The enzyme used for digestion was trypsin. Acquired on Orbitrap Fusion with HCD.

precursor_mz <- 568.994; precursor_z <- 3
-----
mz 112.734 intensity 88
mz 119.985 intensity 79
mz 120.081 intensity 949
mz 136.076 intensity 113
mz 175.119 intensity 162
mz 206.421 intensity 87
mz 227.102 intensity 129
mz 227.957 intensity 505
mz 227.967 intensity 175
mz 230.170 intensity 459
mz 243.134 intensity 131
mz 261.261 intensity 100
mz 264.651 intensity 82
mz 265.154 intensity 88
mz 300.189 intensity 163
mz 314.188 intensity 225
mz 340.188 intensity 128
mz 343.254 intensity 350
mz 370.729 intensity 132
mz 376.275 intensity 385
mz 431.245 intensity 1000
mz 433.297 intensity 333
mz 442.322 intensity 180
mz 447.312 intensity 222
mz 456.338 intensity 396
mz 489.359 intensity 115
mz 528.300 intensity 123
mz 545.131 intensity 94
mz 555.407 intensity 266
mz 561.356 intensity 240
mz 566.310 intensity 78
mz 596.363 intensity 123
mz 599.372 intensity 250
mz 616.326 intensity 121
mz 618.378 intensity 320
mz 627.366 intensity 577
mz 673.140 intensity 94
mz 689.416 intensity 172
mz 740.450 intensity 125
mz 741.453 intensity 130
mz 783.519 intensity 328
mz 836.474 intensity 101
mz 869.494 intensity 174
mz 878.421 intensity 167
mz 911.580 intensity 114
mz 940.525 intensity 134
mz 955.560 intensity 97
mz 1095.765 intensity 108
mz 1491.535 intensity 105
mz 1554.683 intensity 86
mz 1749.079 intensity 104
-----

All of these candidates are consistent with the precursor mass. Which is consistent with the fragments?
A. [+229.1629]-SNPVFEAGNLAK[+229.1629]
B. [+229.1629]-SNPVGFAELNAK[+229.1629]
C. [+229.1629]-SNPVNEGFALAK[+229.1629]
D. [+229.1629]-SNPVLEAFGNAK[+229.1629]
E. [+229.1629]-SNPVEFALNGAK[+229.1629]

Best fit: D
Number of matched b and y ions: 5 for A, 6 for B, 5 for C, 11 for D and 6 for E.

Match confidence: 0.99
Fragment assignments: F immonium 120.081, tag ion 230.170, y(1) 376.275, b(2) 431.245, y(2) 447.312, b(3) 528.300, y(3) 561.356, a(4) 599.372, y(4) 618.378, b(4) 627.366, b(5) 740.450, y(6) 836.474, b(6) 869.494, b(7) 940.525